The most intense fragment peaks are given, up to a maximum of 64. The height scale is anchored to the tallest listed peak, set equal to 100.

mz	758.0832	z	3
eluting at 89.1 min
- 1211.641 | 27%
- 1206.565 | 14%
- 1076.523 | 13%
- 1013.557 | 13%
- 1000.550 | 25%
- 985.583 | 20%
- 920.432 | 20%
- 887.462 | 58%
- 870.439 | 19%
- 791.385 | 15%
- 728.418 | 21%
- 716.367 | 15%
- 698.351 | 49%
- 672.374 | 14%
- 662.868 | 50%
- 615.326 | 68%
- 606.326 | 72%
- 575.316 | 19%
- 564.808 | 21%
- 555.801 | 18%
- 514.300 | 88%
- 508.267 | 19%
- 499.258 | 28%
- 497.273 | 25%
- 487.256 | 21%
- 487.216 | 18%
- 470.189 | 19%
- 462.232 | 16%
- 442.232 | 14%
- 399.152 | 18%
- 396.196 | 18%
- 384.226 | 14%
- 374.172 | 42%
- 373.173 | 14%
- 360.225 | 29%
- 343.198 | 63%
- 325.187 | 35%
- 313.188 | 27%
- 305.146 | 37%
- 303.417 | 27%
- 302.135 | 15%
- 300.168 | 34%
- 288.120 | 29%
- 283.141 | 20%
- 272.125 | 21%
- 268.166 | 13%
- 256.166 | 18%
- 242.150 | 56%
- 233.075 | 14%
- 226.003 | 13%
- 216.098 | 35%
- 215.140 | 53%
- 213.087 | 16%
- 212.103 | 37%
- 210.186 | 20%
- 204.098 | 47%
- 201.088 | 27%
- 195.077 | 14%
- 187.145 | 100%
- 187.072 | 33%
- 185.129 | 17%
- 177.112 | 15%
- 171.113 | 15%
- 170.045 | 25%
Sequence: TIQK(carb)PFELQTLLAAVAAETNA
How sure: 90%
Molecular formula: C101H166N26O33
Precursor mass error: +7.3 ppm
Backbone bonds with an ion: 10 of 20
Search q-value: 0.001
Source protein: Signal transduction response regulator, receiver domain (NITINOP_1102, A0A0S4KRW6)
Order not fixed by the main ion series: T1-I2, P5-E7, A13-E18, N20-A21
Ion assignments:
ion	m/z
int(AV)	171.113
int(LA)	185.129
y_2-17	187.072
a_2	187.145
int(AE)	201.088
y_2	204.098
b_2	215.140
int(TN)	216.098
int(IQ)	242.150
int(LAA)	256.166
int(AAE)	272.125
y_3-17	288.120
int(QK(carb))	300.168
int(AET)	302.135
y_3	305.146
int(AAVA)	313.188
b_3-18	325.187
b_3	343.198
int(AAET)	373.173
int(PFE)	374.172
y_5-18	487.216
int(PFEL)	487.256
b_4-17	497.273
b_4	514.300
b_9-18(2+)	555.801
b_9(2+)	564.808
b_10-18(2+)	606.326
b_10(2+)	615.326
b_11-18(2+)	662.868
int(PFELQT)	716.367
b_12(2+)	728.418
b_7-17	870.439
b_7	887.462
b_8	1000.550
b_10-18	1211.641

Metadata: The sample was sourced from Candidatus Nitrospira inopinata. Digestion was done with trypsin. Precursors were fragmented using HCD; instrument: Q Exactive HF.